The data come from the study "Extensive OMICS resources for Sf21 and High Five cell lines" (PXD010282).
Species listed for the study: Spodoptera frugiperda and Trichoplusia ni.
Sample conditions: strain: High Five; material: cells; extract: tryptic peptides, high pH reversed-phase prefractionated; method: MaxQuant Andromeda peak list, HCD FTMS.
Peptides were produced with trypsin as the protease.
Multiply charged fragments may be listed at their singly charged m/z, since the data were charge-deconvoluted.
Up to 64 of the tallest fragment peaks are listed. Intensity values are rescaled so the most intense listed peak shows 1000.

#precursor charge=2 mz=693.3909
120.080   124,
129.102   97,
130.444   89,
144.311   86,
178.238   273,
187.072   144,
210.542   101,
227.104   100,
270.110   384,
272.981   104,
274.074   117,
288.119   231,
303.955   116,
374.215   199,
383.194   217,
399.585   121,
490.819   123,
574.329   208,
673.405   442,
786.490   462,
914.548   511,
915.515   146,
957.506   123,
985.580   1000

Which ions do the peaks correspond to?
| m/z | ion |
|---|---|
| 187.072 | b2 |
| 270.110 | b3-H2O |
| 288.119 | b3 |
| 374.215 | y4 |
| 383.194 | b4-H2O |
| 574.329 | y6 |
| 673.405 | y7 |
| 786.490 | y8 |
| 914.548 | y9 |
| 985.580 | y10 |

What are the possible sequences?
DATIAQLVSLGAAR
ID confidence: very strong, 99%

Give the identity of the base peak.
m/z 985.580 is y10: the last 10 residues (AQLVSLGAAR), charge 1+.

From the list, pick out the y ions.
y4, y6, y7, y8, y9 and y10.

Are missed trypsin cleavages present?
Count: 0.